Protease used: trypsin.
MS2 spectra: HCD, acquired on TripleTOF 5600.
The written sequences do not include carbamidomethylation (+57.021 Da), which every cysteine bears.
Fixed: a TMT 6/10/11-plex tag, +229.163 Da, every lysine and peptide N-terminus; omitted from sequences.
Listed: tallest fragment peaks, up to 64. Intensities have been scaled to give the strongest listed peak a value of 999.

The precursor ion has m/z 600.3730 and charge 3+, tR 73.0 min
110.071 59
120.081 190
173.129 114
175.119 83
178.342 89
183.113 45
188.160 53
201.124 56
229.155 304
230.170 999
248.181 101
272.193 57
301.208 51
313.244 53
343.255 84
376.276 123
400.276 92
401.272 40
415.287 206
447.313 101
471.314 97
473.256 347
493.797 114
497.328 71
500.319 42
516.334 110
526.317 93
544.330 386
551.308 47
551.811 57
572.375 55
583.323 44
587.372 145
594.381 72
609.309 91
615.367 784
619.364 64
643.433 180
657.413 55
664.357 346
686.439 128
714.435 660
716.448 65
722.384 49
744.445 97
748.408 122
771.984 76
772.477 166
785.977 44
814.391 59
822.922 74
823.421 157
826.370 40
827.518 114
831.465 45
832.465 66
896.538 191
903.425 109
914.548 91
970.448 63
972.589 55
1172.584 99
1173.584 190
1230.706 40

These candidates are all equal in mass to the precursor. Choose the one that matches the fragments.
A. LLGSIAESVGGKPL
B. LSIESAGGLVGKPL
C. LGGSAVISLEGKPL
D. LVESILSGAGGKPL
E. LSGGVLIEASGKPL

Answer: C

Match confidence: almost certain
What each peak is:
230.170	intact tag
615.367	b5
714.435	b6
544.330	b4
229.155	y2
896.538	b8-H2O
643.433	y4
772.477	y5
587.372	a5
686.439	a6
827.518	b7
516.334	a4
526.317	b4-H2O
400.276	b2
914.548	b8
343.255	b1
657.413	int LEGK
972.589	y7
785.977	b12++